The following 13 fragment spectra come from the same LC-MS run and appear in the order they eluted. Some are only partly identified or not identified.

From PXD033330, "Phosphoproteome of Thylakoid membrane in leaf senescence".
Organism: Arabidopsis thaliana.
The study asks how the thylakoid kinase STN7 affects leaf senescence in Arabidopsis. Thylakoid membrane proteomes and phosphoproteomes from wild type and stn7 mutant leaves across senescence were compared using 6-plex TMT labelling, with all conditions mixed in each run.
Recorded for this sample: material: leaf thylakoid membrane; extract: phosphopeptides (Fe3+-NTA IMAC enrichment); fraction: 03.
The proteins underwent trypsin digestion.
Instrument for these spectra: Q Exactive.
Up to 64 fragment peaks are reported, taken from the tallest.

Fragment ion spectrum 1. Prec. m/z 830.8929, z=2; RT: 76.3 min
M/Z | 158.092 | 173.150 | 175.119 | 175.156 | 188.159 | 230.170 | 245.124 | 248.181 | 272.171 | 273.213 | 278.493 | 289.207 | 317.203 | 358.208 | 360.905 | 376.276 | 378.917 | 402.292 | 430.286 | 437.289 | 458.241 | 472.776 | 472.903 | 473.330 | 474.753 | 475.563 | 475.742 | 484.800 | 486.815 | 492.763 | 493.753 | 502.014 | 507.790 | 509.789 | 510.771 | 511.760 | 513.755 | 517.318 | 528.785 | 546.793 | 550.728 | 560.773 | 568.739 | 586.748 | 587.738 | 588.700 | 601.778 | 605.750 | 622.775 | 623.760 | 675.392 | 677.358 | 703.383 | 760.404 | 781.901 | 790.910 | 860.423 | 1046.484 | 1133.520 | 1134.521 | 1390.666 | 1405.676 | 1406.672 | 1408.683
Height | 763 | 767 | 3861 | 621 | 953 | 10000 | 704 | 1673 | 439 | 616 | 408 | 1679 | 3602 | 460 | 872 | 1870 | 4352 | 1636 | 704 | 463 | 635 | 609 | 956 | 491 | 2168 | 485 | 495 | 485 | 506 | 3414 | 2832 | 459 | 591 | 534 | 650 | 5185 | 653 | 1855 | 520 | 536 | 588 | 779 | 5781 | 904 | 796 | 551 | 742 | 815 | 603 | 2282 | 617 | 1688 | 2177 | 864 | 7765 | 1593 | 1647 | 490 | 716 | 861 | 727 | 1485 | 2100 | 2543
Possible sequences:
* [TMT6plex]-SLSGEGGS[Phospho]GTGSLSR: confident
Modifications: a TMT 6/10/11-plex tag on the N-terminus and phosphorylation on S8 | Bond coverage: 7 of 14 | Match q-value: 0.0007
Annotation:
- 158.092: y1-NH3
- 175.119: y1
- 230.170: intact tag
- 245.124: y2-NH3
- 289.207: a1
- 317.203: b1
- 358.208: y3-NH3
- 402.292: a2
- 430.286: b2
- 517.318: b3
- 675.392: a5
- 677.358: y7
- 703.383: b5
- 760.404: b6
- 781.901: parent-H3PO4 2+
- 860.423: y10-H3PO4
- 1046.484: y12-H3PO4
- 1133.520: y13-H3PO4
- 1134.521: y13-H3PO4 M+1

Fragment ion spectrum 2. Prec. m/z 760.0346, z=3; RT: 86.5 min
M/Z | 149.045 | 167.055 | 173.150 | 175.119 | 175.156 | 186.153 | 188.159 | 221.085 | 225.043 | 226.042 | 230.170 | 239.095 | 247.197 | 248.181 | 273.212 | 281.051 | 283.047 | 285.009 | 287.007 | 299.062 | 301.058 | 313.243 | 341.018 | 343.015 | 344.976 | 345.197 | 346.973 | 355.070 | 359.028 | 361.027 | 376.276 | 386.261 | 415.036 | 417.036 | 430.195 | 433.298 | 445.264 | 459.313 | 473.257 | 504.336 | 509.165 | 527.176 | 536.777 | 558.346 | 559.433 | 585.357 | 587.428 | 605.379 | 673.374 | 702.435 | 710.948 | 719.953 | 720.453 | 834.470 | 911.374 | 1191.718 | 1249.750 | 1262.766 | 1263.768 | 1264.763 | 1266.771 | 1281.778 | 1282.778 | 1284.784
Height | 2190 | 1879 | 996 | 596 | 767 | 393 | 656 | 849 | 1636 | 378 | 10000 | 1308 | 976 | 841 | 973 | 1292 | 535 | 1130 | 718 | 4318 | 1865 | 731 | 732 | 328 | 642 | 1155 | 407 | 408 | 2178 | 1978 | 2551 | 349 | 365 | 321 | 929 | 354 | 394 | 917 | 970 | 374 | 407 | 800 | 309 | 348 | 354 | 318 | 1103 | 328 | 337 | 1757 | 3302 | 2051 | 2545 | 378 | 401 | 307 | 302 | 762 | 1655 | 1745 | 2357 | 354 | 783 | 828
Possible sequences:
* [TMT6plex]-SGES[Phospho]PSGLM[Oxidation]NQYPTQK[TMT6plex]: likely
* [TMT6plex]-SGESPS[Phospho]GLM[Oxidation]NQYPTQK[TMT6plex]: unlikely
These differ only in where the modification sits.
Annotation, assuming the first:
- 230.170: intact tag
- 376.276: y1
- 504.336: y2
- 605.379: y3
- 702.435: y4
- 911.374: b7

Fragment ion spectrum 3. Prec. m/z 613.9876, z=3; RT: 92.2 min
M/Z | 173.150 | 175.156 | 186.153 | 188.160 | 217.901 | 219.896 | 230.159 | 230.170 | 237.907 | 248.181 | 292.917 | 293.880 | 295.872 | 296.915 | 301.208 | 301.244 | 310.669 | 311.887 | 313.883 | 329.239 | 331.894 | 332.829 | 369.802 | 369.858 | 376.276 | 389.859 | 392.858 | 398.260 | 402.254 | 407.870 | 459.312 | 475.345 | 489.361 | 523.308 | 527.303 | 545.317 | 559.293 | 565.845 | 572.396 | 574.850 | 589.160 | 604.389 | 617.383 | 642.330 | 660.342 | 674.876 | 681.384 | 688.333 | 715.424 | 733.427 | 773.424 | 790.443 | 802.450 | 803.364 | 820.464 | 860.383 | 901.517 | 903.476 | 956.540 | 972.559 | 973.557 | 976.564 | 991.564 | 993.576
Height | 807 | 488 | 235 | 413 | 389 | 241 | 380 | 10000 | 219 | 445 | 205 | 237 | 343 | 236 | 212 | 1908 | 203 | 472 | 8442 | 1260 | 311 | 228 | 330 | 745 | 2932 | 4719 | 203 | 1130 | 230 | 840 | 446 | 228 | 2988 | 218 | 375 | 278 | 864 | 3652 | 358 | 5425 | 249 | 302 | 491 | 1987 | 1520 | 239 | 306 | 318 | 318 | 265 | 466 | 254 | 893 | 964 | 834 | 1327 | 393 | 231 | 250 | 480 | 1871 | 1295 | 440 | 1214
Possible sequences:
* [TMT6plex]-AEEEDGVSLGTM[Oxidation]K[TMT6plex]: probable
Modifications: a TMT 6/10/11-plex tag on the N-terminus, oxidation on M12 and a TMT 6/10/11-plex tag on K13 | Bond coverage: 8 of 12 | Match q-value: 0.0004
Annotation:
- 230.170: intact tag
- 301.208: b1
- 376.276: y1
- 402.254: a2
- 459.312: y2-CH4SO
- 523.308: y2
- 559.293: b3
- 617.383: y4-CH4SO
- 660.342: a4
- 681.384: y4
- 688.333: b4
- 803.364: b5
- 860.383: b6

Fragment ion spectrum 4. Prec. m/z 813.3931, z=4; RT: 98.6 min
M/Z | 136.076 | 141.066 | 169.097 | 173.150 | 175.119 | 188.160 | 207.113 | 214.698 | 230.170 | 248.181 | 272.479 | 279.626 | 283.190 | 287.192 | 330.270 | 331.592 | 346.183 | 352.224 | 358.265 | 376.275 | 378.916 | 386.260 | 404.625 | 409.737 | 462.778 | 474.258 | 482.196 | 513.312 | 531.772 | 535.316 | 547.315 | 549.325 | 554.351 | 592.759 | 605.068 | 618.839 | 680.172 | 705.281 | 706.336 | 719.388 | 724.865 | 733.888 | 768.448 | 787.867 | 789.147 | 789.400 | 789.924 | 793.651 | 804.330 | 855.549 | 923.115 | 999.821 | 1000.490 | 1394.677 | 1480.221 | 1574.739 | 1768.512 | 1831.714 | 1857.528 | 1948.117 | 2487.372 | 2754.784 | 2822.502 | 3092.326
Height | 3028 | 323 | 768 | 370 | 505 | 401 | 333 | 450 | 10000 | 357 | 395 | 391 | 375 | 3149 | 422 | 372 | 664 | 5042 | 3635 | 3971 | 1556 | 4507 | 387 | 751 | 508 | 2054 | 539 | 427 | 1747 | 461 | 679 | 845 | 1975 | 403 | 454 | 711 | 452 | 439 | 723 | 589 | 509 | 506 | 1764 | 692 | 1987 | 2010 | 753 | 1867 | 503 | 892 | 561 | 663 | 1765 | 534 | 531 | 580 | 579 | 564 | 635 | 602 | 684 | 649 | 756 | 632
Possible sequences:
* [TMT6plex]-GVPAVDRQNS[Phospho]ETLYYADDEDGNRK[TMT6plex]: possible
* [TMT6plex]-GVPAVDRQNSET[Phospho]LYYADDEDGNRK[TMT6plex]: unlikely
These differ only in where the modification sits.
Annotation, assuming the first:
- 136.076: Y immonium
- 169.097: internal-PA
- 230.170: intact tag
- 287.192: b1
- 352.224: y4 2+
- 358.265: a2
- 376.275: y1
- 386.260: b2
- 409.737: y5 2+
- 462.778: b7 2+
- 474.258: y6 2+
- 531.772: y7 2+
- 554.351: b4
- 706.336: y10 2+
- 768.448: b6
- 787.867: y11 2+
- 789.924: b13-H3PO4 2+
- 1574.739: y11

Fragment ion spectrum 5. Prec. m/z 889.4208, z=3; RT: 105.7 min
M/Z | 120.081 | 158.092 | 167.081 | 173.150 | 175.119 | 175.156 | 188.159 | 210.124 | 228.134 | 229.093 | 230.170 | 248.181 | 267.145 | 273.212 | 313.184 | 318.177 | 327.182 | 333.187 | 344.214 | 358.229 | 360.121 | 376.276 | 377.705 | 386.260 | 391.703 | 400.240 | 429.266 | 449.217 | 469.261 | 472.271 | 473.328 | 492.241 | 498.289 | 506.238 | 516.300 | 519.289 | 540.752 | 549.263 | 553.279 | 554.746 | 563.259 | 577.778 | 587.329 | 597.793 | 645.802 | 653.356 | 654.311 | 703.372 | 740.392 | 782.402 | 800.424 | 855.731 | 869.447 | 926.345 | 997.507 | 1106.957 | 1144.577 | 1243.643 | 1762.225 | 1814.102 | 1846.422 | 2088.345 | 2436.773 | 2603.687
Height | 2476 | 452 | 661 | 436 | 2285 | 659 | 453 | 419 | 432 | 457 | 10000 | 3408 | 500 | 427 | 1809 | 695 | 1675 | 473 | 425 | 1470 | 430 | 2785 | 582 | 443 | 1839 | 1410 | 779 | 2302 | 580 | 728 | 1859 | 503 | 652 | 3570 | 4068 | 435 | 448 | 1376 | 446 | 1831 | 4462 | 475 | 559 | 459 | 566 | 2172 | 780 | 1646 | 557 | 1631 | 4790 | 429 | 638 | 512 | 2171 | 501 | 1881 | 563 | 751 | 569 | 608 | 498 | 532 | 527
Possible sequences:
* [TMT6plex]-QASHEDNNLSVFGAS[Phospho]PPSSVASR: confident
Modifications: a TMT 6/10/11-plex tag on the N-terminus and phosphorylation on S15 | Bond coverage: 13 of 22
Annotation:
- 120.081: F immonium
- 158.092: y1-NH3
- 175.119: y1
- 228.134: internal-NL
- 229.093: internal-NN
- 230.170: intact tag
- 318.177: b4-H2O 2+
- 327.182: b4 2+
- 333.187: y3
- 358.229: b1
- 391.703: b5 2+
- 429.266: b2
- 449.217: b6 2+
- 498.289: b3-H2O
- 506.238: b7 2+
- 516.300: b3
- 519.289: y5
- 554.746: b8-NH3 2+
- 563.259: b8 2+
- 653.356: b4
- 654.311: b10-H2O 2+
- 703.372: y7
- 782.402: b5
- 800.424: y8
- 869.447: y9-H3PO4
- 997.507: y11-H3PO4
- 1144.577: y12-H3PO4
- 1243.643: y13-H3PO4

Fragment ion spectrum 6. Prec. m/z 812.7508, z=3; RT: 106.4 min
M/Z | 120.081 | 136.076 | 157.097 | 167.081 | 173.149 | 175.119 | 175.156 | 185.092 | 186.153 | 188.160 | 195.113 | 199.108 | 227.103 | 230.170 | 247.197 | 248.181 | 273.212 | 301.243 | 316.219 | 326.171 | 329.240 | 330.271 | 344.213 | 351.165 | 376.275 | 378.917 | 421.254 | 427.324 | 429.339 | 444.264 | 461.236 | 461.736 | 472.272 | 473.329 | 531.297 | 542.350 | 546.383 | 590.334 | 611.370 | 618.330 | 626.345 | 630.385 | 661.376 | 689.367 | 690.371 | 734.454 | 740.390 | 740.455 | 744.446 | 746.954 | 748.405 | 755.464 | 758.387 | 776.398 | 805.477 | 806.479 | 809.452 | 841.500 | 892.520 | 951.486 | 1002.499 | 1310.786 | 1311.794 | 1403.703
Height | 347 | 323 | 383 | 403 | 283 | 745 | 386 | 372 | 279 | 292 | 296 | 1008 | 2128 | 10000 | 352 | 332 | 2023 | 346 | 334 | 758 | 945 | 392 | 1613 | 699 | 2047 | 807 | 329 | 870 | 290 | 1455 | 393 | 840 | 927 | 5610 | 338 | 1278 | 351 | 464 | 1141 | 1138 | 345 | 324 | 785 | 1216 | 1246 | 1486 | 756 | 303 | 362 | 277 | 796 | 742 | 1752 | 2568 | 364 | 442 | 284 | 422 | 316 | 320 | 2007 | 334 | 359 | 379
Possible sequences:
* [TMT6plex]-VDSSASPEVVS[Phospho]DLPPSSPK[TMT6plex]: confident
Modifications: a TMT 6/10/11-plex tag on the N-terminus, phosphorylation on S11 and a TMT 6/10/11-plex tag on K19 | Bond coverage: 11 of 18 | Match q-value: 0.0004
Annotation:
- 230.170: intact tag
- 301.243: a1
- 326.171: internal-PEV
- 329.240: b1
- 376.275: y1
- 421.254: y6 2+
- 444.264: b2
- 473.329: y2
- 531.297: b3
- 542.350: y3-H2O
- 590.334: a4
- 618.330: b4
- 661.376: a5
- 689.367: b5
- 744.446: y5
- 748.405: a6
- 758.387: b6-H2O
- 776.398: b6
- 841.500: y6
- 1002.499: b8

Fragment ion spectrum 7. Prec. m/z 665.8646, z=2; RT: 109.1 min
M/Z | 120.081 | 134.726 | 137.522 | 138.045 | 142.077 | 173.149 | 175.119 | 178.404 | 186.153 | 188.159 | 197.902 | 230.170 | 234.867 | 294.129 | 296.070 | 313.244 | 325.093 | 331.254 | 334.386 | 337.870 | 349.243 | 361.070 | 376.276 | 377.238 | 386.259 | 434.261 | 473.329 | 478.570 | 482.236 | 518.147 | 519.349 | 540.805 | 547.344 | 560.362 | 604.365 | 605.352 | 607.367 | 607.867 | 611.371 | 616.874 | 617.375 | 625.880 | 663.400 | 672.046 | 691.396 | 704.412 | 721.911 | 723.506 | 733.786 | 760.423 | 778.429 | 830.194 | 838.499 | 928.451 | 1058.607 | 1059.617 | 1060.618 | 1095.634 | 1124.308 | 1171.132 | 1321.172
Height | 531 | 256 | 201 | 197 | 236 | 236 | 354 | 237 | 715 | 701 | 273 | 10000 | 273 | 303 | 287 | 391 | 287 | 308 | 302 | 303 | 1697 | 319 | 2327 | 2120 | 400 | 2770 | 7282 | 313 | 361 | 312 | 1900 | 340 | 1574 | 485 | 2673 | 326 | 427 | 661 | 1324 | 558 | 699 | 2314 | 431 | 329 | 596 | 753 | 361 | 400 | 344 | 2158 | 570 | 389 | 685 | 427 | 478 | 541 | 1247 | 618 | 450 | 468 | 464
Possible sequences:
* [TMT6plex]-FGLGSS[Phospho]PK[TMT6plex]: probable
* [TMT6plex]-FGLGS[Phospho]SPK[TMT6plex]: unlikely
These differ only in where the modification sits.
Modifications: a TMT 6/10/11-plex tag on the N-terminus, phosphorylation on S6 and a TMT 6/10/11-plex tag on K8 | Bond coverage: 7 of 7 | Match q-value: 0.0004
Annotation, assuming the first:
- 120.081: F immonium
- 230.170: intact tag
- 349.243: a1
- 376.276: y1
- 377.238: b1
- 434.261: b2
- 473.329: y2
- 519.349: a3
- 547.344: b3
- 604.365: b4
- 616.874: parent-H3PO4 2+
- 617.375: parent-H3PO4 2+ M+1
- 663.400: a5
- 691.396: b5
- 760.423: b6-H3PO4

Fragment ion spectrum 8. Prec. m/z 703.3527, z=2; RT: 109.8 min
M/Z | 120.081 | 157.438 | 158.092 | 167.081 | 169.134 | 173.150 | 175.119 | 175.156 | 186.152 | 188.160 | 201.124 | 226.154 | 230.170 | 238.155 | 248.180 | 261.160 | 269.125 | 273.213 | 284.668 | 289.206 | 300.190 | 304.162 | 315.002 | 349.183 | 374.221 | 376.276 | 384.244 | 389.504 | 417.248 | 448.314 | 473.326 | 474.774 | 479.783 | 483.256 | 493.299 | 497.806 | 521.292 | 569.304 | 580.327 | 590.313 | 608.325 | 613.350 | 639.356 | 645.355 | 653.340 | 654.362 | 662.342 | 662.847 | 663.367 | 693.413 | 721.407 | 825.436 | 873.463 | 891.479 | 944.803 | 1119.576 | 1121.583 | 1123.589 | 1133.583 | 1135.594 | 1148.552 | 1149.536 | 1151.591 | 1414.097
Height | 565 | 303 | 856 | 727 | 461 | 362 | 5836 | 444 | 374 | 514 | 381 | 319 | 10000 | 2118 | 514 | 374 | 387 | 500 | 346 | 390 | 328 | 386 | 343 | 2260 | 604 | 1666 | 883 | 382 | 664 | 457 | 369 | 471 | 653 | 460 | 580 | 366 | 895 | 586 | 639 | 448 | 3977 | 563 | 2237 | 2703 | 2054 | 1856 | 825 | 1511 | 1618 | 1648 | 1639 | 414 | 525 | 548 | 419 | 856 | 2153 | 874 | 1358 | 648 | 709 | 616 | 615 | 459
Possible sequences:
* [TMT6plex]-SGFSLST[Phospho]IER: possible
* [TMT6plex]-SGFSLS[Phospho]TIER: unlikely
These differ only in where the modification sits.
Annotation, assuming the first:
- 120.081: F immonium
- 158.092: y1-NH3
- 175.119: y1
- 230.170: intact tag
- 289.206: a1
- 304.162: y2
- 374.221: b2
- 417.248: y3
- 493.299: a3
- 521.292: b3
- 580.327: a4
- 590.313: b4-H2O
- 608.325: b4
- 654.362: parent-H3PO4 2+
- 693.413: a5
- 721.407: b5
- 891.479: b7-H3PO4

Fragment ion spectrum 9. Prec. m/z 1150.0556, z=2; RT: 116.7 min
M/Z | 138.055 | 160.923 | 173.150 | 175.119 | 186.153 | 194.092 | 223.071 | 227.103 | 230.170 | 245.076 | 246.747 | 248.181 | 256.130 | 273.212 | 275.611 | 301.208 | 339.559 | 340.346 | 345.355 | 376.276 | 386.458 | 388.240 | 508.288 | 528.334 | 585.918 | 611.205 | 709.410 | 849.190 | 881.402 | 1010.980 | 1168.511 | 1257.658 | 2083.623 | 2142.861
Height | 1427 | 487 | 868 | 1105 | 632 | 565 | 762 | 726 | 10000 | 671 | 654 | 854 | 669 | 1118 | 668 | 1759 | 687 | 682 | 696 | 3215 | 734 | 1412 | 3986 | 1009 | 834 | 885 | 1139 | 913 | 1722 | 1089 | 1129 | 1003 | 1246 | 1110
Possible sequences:
* [TMT6plex]-ASPALM[Oxidation]DLSTADEEDLYGR: probable
Modifications: a TMT 6/10/11-plex tag on the N-terminus and oxidation on M6 | Bond coverage: 6 of 18 | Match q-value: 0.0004
Annotation:
- 175.119: y1
- 230.170: intact tag
- 256.130: internal-SPA
- 273.212: a1
- 301.208: b1
- 388.240: b2
- 508.288: y4
- 881.402: y7
- 1168.511: y10

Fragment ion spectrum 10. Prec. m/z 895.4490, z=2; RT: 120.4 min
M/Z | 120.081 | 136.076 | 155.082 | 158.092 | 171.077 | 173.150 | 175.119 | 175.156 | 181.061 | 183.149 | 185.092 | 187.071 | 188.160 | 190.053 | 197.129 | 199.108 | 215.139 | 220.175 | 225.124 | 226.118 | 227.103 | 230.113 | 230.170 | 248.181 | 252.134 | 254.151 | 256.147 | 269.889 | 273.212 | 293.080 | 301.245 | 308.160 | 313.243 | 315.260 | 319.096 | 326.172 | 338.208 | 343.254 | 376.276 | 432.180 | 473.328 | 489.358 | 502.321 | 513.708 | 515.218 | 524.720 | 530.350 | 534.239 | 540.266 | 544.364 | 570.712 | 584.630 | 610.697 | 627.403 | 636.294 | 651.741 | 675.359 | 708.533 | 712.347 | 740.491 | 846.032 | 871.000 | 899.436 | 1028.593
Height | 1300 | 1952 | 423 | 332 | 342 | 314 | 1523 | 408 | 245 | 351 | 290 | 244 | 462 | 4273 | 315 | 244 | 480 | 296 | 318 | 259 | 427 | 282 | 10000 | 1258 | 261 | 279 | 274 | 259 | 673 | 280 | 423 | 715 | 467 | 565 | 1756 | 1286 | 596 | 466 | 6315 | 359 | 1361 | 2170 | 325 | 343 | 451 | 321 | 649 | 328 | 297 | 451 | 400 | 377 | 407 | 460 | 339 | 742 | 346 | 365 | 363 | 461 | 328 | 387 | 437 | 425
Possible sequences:
* [Acetyl]-M[Oxidation]ELTLNSSSS[Phospho]LIK[TMT6plex]: unlikely
* [Acetyl]-M[Oxidation]ELTLNSSS[Phospho]SLIK[TMT6plex]: unlikely
* [Acetyl]-M[Oxidation]ELTLNSS[Phospho]SSLIK[TMT6plex]: unlikely
* [Acetyl]-M[Oxidation]ELTLNS[Phospho]SSSLIK[TMT6plex]: unlikely
These differ only in where the modification sits.
Annotation, assuming the first:
- 190.053: b1
- 230.170: intact tag
- 319.096: b2
- 376.276: y1
- 432.180: b3
- 489.358: y2
- 515.218: b4-H2O

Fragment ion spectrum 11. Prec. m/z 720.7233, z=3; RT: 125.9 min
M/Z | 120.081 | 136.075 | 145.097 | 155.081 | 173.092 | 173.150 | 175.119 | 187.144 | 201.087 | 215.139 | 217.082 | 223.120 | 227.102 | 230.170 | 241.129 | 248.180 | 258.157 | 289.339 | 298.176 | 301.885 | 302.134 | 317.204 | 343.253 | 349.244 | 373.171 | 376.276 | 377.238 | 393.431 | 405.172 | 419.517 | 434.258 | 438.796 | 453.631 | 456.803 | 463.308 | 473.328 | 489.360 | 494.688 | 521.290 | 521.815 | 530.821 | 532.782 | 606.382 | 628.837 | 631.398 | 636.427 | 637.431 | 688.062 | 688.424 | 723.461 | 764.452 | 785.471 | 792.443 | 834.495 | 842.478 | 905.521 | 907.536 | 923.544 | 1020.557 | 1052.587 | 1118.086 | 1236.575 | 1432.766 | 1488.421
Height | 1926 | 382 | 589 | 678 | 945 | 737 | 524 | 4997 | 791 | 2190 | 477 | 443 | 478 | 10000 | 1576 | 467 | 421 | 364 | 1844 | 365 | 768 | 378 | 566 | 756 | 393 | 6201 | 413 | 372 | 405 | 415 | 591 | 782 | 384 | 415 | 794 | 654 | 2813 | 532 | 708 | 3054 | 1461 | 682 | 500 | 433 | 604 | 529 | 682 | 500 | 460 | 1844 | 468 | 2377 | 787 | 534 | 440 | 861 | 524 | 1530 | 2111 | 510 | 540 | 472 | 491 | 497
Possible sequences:
* [TMT6plex]-FGSLSALDTRPGS[Phospho]VSK[TMT6plex]: probable
* [TMT6plex]-FGSLSALDTRPGSVS[Phospho]K[TMT6plex]: unlikely
These differ only in where the modification sits.
Modifications: a TMT 6/10/11-plex tag on the N-terminus, phosphorylation on S13 and a TMT 6/10/11-plex tag on K16 | Bond coverage: 8 of 15
Annotation, assuming the first:
- 120.081: F immonium
- 230.170: intact tag
- 349.244: a1
- 376.276: y1
- 377.238: b1
- 434.258: b2
- 463.308: y2
- 521.290: b3
- 521.815: y8-H3PO4 2+
- 631.398: y4-H3PO4
- 688.062: parent-H3PO4 3+
- 688.424: y5-H3PO4
- 764.452: a6
- 785.471: y6-H3PO4
- 792.443: b6
- 905.521: b7
- 1020.557: b8

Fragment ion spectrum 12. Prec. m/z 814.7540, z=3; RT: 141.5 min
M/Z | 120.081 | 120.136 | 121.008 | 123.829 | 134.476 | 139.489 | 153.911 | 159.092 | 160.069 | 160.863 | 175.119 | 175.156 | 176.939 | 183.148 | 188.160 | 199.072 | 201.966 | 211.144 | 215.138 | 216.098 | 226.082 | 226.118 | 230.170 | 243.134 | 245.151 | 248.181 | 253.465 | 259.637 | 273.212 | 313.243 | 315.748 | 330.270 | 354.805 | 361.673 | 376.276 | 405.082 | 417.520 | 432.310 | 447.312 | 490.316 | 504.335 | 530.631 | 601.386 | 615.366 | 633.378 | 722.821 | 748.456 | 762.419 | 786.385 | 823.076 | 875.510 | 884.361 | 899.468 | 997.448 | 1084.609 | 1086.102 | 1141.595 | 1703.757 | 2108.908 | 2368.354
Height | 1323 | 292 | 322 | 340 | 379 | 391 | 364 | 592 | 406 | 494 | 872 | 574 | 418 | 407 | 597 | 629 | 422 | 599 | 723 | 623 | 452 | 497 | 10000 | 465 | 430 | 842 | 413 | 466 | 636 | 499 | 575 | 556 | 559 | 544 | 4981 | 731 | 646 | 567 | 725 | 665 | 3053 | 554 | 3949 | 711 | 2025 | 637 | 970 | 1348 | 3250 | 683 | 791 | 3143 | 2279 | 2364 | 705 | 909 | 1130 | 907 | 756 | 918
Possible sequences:
* [TMT6plex]-GVSDS[Phospho]ELLELSQLEEQK[TMT6plex]: possible
* [TMT6plex]-GVS[Phospho]DSELLELSQLEEQK[TMT6plex]: possible
These differ only in where the modification sits.
Annotation, assuming the first:
- 230.170: intact tag
- 376.276: y1
- 504.335: y2
- 615.366: y3-H2O
- 633.378: y3
- 762.419: y4
- 786.385: b6-H3PO4
- 875.510: y5
- 884.361: b6
- 899.468: b7-H3PO4
- 997.448: b7
- 1141.595: b9-H3PO4

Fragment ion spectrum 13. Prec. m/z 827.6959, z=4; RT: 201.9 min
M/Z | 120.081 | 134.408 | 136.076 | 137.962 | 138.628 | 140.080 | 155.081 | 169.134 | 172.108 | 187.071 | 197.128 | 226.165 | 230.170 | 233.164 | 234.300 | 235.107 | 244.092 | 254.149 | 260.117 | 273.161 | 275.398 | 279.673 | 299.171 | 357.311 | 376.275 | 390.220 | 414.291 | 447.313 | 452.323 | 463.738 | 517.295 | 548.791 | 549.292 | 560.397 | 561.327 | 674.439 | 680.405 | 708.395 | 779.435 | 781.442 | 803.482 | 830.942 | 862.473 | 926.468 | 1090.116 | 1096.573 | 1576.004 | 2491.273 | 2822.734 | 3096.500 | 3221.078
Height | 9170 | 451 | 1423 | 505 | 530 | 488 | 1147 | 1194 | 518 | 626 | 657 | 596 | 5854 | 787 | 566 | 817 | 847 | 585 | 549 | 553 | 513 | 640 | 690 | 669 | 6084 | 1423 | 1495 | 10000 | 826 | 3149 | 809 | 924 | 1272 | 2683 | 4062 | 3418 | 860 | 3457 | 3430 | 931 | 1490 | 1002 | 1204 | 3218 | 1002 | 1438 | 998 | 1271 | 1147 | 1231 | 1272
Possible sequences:
* [TMT6plex]-LAM[Oxidation]FAM[Oxidation]LGFFIQAYVTGEGPVENLAK[TMT6plex]: probable
Modifications: a TMT 6/10/11-plex tag on the N-terminus, oxidation on M3, oxidation on M6 and a TMT 6/10/11-plex tag on K26 | Bond coverage: 11 of 25 | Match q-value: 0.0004
Annotation:
- 120.081: F immonium
- 136.076: Y immonium
- 155.081: internal-GP
- 169.134: internal-PV-CO
- 187.071: internal-GE
- 197.128: internal-PV
- 230.170: intact tag
- 235.107: internal-AY
- 244.092: internal-EN
- 254.149: internal-GPV
- 299.171: internal-NLA
- 376.275: y1
- 414.291: b2
- 447.313: y2
- 560.397: y3
- 561.327: b3
- 674.439: y4
- 708.395: b4
- 779.435: b5
- 803.482: y5
- 862.473: b6-CH4SO
- 926.468: b6
- 1096.573: b8